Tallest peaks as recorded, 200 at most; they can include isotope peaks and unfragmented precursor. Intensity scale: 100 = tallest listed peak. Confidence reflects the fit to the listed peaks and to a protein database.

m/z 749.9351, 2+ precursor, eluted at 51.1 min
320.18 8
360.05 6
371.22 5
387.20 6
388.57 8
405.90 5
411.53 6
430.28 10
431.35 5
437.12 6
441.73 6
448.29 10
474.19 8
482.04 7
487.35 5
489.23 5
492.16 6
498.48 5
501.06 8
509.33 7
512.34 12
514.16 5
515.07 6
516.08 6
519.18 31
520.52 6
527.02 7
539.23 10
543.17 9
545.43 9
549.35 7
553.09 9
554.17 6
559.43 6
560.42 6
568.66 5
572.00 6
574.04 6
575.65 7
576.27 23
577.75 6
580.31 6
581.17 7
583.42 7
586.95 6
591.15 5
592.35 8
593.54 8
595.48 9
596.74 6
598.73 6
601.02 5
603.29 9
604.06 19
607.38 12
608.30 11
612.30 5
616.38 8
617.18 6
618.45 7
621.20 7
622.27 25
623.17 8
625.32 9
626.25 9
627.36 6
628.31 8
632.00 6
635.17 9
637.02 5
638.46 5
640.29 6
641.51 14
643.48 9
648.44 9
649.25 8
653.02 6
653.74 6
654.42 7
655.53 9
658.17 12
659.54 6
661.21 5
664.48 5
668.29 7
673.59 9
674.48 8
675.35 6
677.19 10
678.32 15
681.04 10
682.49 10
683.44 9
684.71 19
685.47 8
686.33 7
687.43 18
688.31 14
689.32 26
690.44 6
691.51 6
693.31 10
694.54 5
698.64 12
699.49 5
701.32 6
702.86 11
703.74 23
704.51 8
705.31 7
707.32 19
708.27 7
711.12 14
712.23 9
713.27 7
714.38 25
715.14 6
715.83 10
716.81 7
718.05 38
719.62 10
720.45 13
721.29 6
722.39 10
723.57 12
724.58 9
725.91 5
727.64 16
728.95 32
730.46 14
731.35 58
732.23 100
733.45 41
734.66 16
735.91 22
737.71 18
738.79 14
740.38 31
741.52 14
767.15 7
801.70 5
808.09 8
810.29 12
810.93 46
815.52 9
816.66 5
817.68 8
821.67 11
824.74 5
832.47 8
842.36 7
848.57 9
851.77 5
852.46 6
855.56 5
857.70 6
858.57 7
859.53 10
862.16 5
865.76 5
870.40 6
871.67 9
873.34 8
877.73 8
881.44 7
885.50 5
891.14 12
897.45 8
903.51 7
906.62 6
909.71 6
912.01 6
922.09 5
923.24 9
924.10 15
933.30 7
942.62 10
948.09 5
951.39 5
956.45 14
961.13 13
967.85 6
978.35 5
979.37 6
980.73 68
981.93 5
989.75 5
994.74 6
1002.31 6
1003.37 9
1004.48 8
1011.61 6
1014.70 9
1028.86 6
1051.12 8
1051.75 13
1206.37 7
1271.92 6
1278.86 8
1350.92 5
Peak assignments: 320.18 is b2, 430.28 is b3-H2O, 448.29 is b3, 487.35 is y5, 519.18 is b4, 576.27 is b5, 689.32 is b6, 690.44 is b6 M+1, 810.93 is y8, 980.73 is y10, 1051.75 is y11
Matches:
- [Formyl]-YQQAGLPLIVLAGK	unlikely
Measured neutral mass: 1497.856 Da

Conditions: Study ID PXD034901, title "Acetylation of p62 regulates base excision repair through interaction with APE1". Source organism: Homo sapiens. Recorded for this sample: material: cells; genotype: Flag-p62 K264Q (acetylation-mimic) expression; treatment: pull-down bait Flag-p62-K264Q; extract: Flag-M2 affinity purification. Protein digestion was performed with trypsin. Instrument used: LTQ Orbitrap Elite. Fragmentation used: CID. Fragment tolerance: 0.5 m/z.